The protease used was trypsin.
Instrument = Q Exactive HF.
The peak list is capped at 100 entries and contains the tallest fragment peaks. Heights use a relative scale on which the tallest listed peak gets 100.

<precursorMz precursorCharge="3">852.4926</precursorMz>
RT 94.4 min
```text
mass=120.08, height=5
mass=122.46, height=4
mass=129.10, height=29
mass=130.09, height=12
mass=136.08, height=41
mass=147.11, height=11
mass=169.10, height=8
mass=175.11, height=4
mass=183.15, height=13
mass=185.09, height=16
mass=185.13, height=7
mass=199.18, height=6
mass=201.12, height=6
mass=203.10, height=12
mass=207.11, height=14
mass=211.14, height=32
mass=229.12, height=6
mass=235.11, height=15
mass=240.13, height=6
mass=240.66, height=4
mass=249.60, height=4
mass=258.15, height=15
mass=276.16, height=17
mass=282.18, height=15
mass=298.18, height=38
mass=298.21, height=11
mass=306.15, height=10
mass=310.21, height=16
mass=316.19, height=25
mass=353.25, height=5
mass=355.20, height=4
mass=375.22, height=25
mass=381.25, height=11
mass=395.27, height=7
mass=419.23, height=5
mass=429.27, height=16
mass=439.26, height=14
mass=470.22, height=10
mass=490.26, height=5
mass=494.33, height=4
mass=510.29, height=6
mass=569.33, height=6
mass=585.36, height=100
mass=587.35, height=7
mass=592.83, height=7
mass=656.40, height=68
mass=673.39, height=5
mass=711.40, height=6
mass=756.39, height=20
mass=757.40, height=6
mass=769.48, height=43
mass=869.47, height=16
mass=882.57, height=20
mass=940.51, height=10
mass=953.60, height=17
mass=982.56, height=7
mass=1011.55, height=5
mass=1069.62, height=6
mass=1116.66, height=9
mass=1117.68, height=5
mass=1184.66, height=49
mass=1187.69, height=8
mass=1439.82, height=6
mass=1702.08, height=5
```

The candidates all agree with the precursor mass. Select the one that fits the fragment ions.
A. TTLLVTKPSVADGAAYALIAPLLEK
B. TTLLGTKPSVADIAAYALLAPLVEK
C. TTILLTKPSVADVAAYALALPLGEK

Candidate B.

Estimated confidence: 99%
Fragment assignments:
y1-H2O: 129.10
y1-NH3: 130.09
Imm-Y: 136.08
y1: 147.11
int AP: 169.10
a2: 175.11
int PL-CO: 183.15
b2-H2O: 185.09
int IA: 185.13
int DI-CO: 201.12
b2: 203.10
int AY-CO: 207.11
int PL: 211.14
int DI: 229.12
int AY: 235.11
y2-H2O: 258.15
y2: 276.16
int LAP: 282.18
b3-H2O: 298.18
int ALL: 298.21
int AAY: 306.15
int PLV: 310.21
b3: 316.19
int PSVA: 355.20
y3: 375.22
int APLV: 381.25
int LLAP: 395.27
int IAAY: 419.23
b4: 429.27
int PLVE: 439.26
int PSVAD: 470.22
b6-H2O: 569.33
y5: 585.36
b6: 587.35
b12^2: 592.83
y6: 656.40
b15-H2O^2: 711.40
y7: 769.48
y8: 882.57
y9: 953.60
b11: 1069.62
y10: 1116.66
b12: 1184.66
y11: 1187.69
b15: 1439.82